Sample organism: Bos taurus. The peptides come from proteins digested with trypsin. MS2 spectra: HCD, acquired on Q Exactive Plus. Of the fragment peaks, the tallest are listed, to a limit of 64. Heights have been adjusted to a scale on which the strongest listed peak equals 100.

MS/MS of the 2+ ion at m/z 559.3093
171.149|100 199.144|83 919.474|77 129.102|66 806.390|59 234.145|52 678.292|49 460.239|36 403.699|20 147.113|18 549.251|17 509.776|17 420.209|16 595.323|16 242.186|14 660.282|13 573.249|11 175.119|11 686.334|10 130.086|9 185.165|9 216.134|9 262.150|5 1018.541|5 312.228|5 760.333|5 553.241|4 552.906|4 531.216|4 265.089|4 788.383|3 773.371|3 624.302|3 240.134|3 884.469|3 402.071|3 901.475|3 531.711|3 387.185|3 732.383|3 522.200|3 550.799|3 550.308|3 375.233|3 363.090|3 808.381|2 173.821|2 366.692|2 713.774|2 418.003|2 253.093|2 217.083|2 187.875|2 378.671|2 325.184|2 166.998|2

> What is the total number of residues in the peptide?
Peptide length = 10 residues.

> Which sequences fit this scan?
#1 VVIKEEGESK (0.99)

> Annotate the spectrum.
- 129.102: y1-H2O
- 130.086: y1-NH3
- 147.113: y1
- 171.149: a2
- 199.144: b2
- 216.134: y2-H2O
- 217.083: internal ES
- 234.145: y2
- 242.186: internal IK
- 312.228: b3
- 387.185: internal KEE
- 403.699: y7^2
- 420.209: y4
- 460.239: y8^2
- 509.776: y9^2
- 549.251: y5
- 550.308: precursor-H2O^2
- 550.799: precursor-NH3^2
- 660.282: y6-H2O
- 678.292: y6
- 788.383: y7-H2O
- 806.390: y7
- 884.469: b8
- 919.474: y8
- 1018.541: y9

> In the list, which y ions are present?
y1, y2, y4, y5, y6, y7, y8 and y9.

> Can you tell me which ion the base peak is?
The ion a2 gives the peak at m/z 171.149; it corresponds to the first 2 residues (VV), charge 1+, minus CO.

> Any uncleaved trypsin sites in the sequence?
Missed after K4; count 1.